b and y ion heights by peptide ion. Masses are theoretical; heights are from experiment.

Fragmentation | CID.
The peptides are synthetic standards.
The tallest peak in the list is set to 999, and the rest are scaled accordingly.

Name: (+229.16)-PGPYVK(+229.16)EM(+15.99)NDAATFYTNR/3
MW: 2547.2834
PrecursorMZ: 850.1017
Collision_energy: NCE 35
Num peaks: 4
615.368 500 b7++
803.421 749 b10++
943.463 999 y8
1187.593 250 b17++

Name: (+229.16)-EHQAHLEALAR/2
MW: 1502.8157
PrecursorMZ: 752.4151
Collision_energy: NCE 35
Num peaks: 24
246.156 20 y2
359.213 370 b1
416.717 120 b5++
430.277 440 y4
473.259 100 b6++
496.272 310 b2
504.783 40 y9++
537.780 360 b7++
559.320 180 y5
573.312 999 y10++
624.330 430 b3
629.841 320 b9++
665.359 330 b10++
672.404 260 y6
695.367 440 b4
809.463 420 y7
832.426 260 b5
880.500 579 y8
945.510 170 b6
1008.559 390 y9
1074.553 420 b7
1145.590 819 b8
1258.674 120 b9
1329.711 270 b10

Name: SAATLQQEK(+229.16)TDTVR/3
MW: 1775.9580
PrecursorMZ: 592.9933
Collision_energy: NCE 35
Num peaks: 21
175.119 30 y1
230.114 60 b3
274.187 20 y2
331.161 70 b4
375.235 170 y3
444.245 90 b5
474.787 120 y6++
490.262 80 y4
539.309 320 y7++
572.304 360 b6
603.338 460 y8++
644.359 50 b10++
667.367 999 y9++
700.362 50 b7
701.872 120 b11++
723.909 569 y10++
752.396 60 b12++
774.433 619 y11++
801.930 140 b13++
809.952 569 y12++
829.405 30 b8